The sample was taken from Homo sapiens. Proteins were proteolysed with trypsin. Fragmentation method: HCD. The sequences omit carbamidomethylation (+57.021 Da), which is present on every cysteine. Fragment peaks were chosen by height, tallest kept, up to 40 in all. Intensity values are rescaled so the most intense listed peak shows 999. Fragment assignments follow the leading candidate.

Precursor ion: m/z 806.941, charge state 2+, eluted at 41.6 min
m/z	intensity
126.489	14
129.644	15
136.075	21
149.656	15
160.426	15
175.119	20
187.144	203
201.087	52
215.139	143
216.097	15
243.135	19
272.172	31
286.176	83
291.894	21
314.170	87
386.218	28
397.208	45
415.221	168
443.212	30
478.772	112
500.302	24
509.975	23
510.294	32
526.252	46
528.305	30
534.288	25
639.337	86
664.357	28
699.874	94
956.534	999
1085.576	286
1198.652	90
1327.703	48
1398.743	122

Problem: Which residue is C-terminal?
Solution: The residue is arginine (R).

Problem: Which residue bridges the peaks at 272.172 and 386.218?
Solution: It works out to 114.046, which fits asparagine (N) (residue mass 114.043).

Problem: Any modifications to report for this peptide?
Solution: No, none to report.

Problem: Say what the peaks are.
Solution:
956.534 → y8
1085.576 → y9
187.144 → a2
415.221 → b4
215.139 → b2
1398.743 → y12
478.772 → y8 2+
699.874 → y12 2+
1198.652 → y10
314.170 → int IAE
639.337 → b6-H2O
286.176 → b3
201.087 → int AE
1327.703 → y11
397.208 → b4-H2O
510.294 → b5-H2O
272.172 → y2
528.305 → b5
443.212 → int AELE
664.357 → y11 2+
386.218 → y3
534.288 → y9-H2O 2+
175.119 → y1
243.135 → int EL

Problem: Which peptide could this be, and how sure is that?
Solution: TIAELEPMTKINPR [99%]

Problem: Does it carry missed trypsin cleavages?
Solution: The missed-cleavage count is 1, with no cut after K10.